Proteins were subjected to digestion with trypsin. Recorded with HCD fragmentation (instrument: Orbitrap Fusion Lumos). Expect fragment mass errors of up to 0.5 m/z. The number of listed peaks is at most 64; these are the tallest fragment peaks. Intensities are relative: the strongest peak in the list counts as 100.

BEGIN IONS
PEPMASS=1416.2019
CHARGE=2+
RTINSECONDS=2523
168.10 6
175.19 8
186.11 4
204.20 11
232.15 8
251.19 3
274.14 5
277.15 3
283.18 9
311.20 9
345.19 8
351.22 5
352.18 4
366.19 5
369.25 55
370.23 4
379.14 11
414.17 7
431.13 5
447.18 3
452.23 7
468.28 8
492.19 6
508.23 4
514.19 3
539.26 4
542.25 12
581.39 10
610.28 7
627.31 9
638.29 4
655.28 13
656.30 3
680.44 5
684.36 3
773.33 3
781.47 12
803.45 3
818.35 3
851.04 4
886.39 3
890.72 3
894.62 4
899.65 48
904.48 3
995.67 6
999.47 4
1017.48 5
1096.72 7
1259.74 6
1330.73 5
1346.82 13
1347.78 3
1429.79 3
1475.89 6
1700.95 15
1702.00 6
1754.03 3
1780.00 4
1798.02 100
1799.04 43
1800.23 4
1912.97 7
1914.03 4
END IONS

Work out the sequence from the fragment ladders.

A precursor at m/z 1416.2019 with charge 2+ means a neutral mass of 2830.389 Da.

y series, reading in from the C-terminus, initial value water plus a proton (19.018):
y1 175.19: +156.17 = R
y3 369.25: +194.06 = tentatively G + H, or P + P, order unknown
y4 468.28: +99.03 = V
y5 581.39: +113.11 = L/I
y6 680.44: +99.05 = V
y7 781.47: +101.03 = T
y8 894.62: +113.15 = L/I
y9 995.67: +101.05 = T
y10 1096.72: +101.05 = T
y11 1259.74: +163.02 = Y
y12 1346.82: +87.08 = S
y13 1475.89: +129.07 = E
y15 1700.95: +225.06 = tentatively K/Q + P, order unknown
y16 1798.02: +97.07 = P
y17 1912.97: +114.95 = D
Remainder from the last y ion to MH+: 918.43 = a gap, left open

b ladder, read from the N-terminal end, beginning with a proton (1.007):
b2 311.20: +310.19 = tentatively F + Y, or M(+15.99) + Y, order unknown
b3 414.17: +102.97 = C
b4 542.25: +128.08 = K/Q
b5 655.28: +113.03 = L/I
b6 818.35: +163.07 = Y

From b 818.35, y 1912.97 and the neutral mass: 101.08 = T

The steps fix <gap 310.19>C(K/Q)LYTDP<gap 225.06>ESYTTLTVLV<gap 194.06>R, where a mass stands for residues that they leave open. I and L are not distinguished.

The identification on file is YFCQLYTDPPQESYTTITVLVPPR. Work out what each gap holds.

- YF: calculated 310.132, observed 310.19
- PQ: calculated 225.111, observed 225.06
- PP: calculated 194.106, observed 194.06
Peptide mass: 2830.389 Da (calculated).

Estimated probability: 0.99
Matched peaks: y1 at 175.19, y3 at 369.25, y4 at 468.28, y5 at 581.39, y6 at 680.44, y7 at 781.47, y8 at 894.62, y9 at 995.67, y10 at 1096.72, y11 at 1259.74, y12 at 1346.82, y13 at 1475.89, y15 at 1700.95, y15^2+ at 851.04, y16 at 1798.02, y16^2+ at 899.65, y17 at 1912.97, b2 at 311.20, b3 at 414.17, b4 at 542.25, b5 at 655.28, b6 at 818.35, y3-18 at 351.22, y16-18 at 1780.00, b5-17 at 638.29, b8-17 at 1017.48, a2 at 283.18, a4 at 514.19, a5 at 627.31, y3 iso1 at 370.23, b5 iso1 at 656.30, y12 iso1 at 1347.78, y15 iso1 at 1702.00, y16 iso1 at 1799.04, y17 iso1 at 1914.03